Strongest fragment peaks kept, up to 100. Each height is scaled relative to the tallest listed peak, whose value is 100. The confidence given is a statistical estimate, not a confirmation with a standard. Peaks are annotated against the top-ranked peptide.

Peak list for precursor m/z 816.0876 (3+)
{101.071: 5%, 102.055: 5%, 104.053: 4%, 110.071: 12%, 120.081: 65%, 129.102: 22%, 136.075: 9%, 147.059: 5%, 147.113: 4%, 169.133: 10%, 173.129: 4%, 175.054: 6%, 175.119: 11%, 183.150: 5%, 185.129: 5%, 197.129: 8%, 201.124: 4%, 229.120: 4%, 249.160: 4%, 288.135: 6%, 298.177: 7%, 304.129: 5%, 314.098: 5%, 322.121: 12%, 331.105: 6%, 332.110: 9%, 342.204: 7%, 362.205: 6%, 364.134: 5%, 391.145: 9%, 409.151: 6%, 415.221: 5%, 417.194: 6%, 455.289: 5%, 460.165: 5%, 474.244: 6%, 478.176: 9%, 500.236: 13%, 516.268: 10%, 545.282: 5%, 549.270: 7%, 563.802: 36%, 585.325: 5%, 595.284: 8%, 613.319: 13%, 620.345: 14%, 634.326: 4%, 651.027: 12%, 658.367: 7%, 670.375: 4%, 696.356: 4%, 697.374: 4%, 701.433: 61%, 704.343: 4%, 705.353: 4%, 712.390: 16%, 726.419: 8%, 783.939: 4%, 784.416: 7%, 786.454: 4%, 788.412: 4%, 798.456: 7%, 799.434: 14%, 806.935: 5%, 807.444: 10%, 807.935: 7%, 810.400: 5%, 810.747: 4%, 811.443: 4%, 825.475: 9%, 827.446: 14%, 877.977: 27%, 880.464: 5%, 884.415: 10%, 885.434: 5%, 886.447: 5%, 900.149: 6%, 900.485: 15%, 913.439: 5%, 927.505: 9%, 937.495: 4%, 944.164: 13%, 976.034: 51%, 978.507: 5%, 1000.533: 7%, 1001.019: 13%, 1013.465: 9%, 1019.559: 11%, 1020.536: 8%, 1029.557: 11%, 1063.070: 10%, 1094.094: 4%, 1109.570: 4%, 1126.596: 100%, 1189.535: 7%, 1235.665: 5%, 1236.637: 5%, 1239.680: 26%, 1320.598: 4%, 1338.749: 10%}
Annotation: imm Q 101.071 | imm E 102.055 | imm F 120.081 | a2+ 147.059 | int(PV-CO) 169.133 | int(VT-CO) 173.129 | b2+ 175.054 | y1+ 175.119 | int(LA) 185.129 | int(PV) 197.129 | int(VT) 201.124 | int(DL) 229.120 | int(PVT) 298.177 | b3+ 322.121 | b4-H2O+ 391.145 | b4+ 409.151 | int(SDLV) 415.221 | y5+ 474.244 | b5-H2O+ 478.176 | int(PVTSD) 500.236 | y6+ 545.282 | y12++ 563.802 | int(PVTSDL) 613.319 | y13++ 620.345 | y7+ 658.367 | y15++ 726.419 | y16++ 783.939 | y8+ 786.454 | prec-NH3+++ 810.400 | y17++ 827.446 | y18++ 877.977 | b18-NH3++ 886.447 | y19++ 927.505 | y20++ 976.034 | b20-NH3++ 978.507 | y21++ 1019.559 | y11+ 1029.557 | y22++ 1063.070 | y12-NH3+ 1109.570 | y12+ 1126.596 | b12-H2O+ 1189.535 | y13+ 1239.680 | y14+ 1338.749
Hits:
1) ACFSSPVTSDLVLPGGEKLAGGGQR (confidence 99%)
Modifications: none
Elemental formula: C105H172N30O35S
Precursor error: +3.6 ppm
Cleavages seen: 18 of 24
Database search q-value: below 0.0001
From protein: Lipoate-protein ligase A-like protein (Amuc_1526, B2ULG0)
Protein's organism: Akkermansia muciniphila
Precursor neutral mass: 2445.241 Da
Residues whose order the peaks leave open: A1-C2, G15-E17, G21-Q24

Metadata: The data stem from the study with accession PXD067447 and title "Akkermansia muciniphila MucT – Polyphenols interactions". The sample was prepared from Akkermansia muciniphila ATCC BAA-835. Recorded for this sample: strain: MucT (ATCC BAA-835); material: cells; medium: basal medium; treatment: vehicle control; time: 12 h. Protein cleavage by trypsin. Instrument: Orbitrap Exploris 480; fragmentation: HCD.